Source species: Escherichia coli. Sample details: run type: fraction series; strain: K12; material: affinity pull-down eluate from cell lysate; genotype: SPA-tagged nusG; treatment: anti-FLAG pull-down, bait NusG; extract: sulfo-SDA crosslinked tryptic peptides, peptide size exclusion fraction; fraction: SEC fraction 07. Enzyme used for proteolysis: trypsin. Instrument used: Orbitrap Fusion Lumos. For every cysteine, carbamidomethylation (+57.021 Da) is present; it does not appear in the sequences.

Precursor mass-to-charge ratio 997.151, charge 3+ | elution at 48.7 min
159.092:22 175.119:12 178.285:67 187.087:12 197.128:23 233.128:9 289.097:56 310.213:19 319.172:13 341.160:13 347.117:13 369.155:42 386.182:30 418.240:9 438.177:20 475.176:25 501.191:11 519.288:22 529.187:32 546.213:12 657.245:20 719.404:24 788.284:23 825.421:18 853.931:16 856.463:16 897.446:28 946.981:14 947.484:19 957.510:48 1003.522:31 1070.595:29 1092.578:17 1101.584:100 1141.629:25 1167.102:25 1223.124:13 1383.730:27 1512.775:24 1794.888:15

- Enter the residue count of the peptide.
  It has 27 residues.

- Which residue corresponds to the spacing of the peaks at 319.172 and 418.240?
  The difference is 99.068, which corresponds to valine (V), residue mass 99.068.

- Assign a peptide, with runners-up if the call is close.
  (pyro)-QAWCQMPVIVSGHENQAITHSITVGSR 99%

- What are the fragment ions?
  imm. W (159.092), y1 (175.119), int PV (197.128), int CQ (289.097), int PVI (310.213), y3 (319.172), a3 (341.160), int WC (347.117), b3 (369.155), y4 (418.240), int WCQ (475.176), a4 (501.191), y5 (519.288), b4 (529.187), int AWCQ (546.213), b5 (657.245), y7 (719.404), b6 (788.284), y15++ (825.421), y16++ (853.931), y8 (856.463), y17++ (897.446), y18++ (946.981), y18++ M+1 (947.484), y9 (957.510), y19++ (1003.522), y10 (1070.595), y21-H2O++ (1092.578), y21++ (1101.584), y11 (1141.629), y22++ (1167.102), y13 (1383.730), y14 (1512.775)

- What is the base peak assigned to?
  m/z 1101.584 is identified as y21++, representing the last 21 residues (PVIVSGHENQAITHSITVGSR), charge 2+.

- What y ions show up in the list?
  y1, y3, y4, y5, y7, y8, y9, y10, y11, y13, y14, y15, y16, y17, y18, y19, y21 and y22.